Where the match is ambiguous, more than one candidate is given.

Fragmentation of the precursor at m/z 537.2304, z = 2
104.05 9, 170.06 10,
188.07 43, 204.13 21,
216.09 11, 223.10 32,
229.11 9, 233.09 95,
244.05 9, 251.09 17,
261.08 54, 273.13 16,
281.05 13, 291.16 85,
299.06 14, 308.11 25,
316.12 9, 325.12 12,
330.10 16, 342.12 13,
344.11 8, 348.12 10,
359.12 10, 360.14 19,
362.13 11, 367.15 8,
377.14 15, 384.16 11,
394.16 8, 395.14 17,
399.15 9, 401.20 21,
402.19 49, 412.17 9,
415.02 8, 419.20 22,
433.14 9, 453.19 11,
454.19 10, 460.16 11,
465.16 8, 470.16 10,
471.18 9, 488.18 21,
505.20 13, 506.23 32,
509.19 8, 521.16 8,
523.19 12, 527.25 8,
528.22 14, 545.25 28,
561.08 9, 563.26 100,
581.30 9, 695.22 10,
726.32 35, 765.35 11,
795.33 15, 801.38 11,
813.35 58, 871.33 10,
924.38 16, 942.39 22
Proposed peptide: MESYGSQSGK, high
PTMs: none
Theoretical neutral mass: 1072.4495 Da
Precursor mass error: -3.1 ppm
Share of listed intensity explained: 58%
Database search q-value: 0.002
Annotation: 204.13 y2 | 291.16 y3 | 419.20 y4 | 506.23 y5 | 563.26 y6 | 726.32 y7 | 813.35 y8 | 942.39 y9 | 261.08 b2 | 348.12 b3 | 401.20 y4-H2O | 402.19 y4-NH3 | 488.18 y5-H2O | 545.25 y6-H2O | 795.33 y8-H2O | 924.38 y9-H2O | 330.10 b3-H2O | 765.35 b7-H2O | 233.09 a2 | 273.13 y3-H2O or y6-H2O++ | 528.22 parent-H2O++

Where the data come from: Derived from Sparus aurata. Sample conditions: material: liver (pool of three fish); time: t0 (start, 18 °C); medium: experimental feed formulation; setting: recirculating aquaculture system tanks; extract: urea/thiourea/CHAPS protein extract, filter-aided tryptic digest. Proteolysis: trypsin. The instrument used was Q-Tof Ultima. Low-resolution MS/MS; allow 0.5 m/z on fragment masses.